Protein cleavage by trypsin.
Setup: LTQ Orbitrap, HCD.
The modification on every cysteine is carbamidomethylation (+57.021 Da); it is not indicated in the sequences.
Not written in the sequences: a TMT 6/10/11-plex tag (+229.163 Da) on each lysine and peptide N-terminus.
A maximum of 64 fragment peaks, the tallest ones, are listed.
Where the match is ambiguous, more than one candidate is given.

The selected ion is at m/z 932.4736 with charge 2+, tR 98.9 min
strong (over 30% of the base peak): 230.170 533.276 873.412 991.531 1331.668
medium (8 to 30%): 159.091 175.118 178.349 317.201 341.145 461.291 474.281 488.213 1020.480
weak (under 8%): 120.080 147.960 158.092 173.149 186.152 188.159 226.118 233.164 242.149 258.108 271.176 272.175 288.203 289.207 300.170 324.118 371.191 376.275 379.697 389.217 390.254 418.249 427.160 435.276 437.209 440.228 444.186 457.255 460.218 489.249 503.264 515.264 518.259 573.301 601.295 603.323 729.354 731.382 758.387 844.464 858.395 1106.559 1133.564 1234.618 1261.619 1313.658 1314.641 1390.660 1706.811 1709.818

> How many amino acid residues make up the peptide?
13 residues long.

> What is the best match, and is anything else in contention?
1. STDPQDFIQEWLR (99%)

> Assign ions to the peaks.
* 120.08 = Imm-F
* 158.09 = y(1)-NH3
* 159.09 = Imm-W
* 175.12 = y(1)
* 226.12 = int PQ
* 230.17 = whole tag
* 242.15 = int IQ
* 258.11 = int QE
* 271.18 = y(2)-NH3
* 272.18 = int WL-CO
* 288.20 = y(2)
* 289.21 = a(1)
* 300.17 = int WL
* 317.20 = b(1)
* 341.15 = int DPQ
* 371.19 = int IQE
* 389.22 = int FIQ
* 390.25 = a(2)
* 418.25 = b(2)
* 444.19 = int QEW
* 457.26 = y(3)-NH3
* 474.28 = y(3)
* 488.21 = int PQDF
* 515.26 = b(3)-H2O
* 518.26 = int FIQE
* 533.28 = b(3)
* 601.30 = int PQDFI
* 603.32 = y(4)
* 729.35 = int PQDFIQ
* 731.38 = y(5)
* 758.39 = b(5)
* 844.46 = y(6)
* 873.41 = b(6)
* 991.53 = y(7)
* 1020.48 = b(7)
* 1106.56 = y(8)
* 1133.56 = b(8)
* 1234.62 = y(9)
* 1261.62 = b(9)
* 1313.66 = y(10)-H2O
* 1314.64 = y(10)-NH3
* 1331.67 = y(10)
* 1390.66 = b(10)

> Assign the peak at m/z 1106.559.
m/z 1106.559 is assigned as y(8), that is, the last 8 residues (DFIQEWLR), charge 1+.

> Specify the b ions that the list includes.
b1, b2, b3, b5, b6, b7, b8, b9 and b10.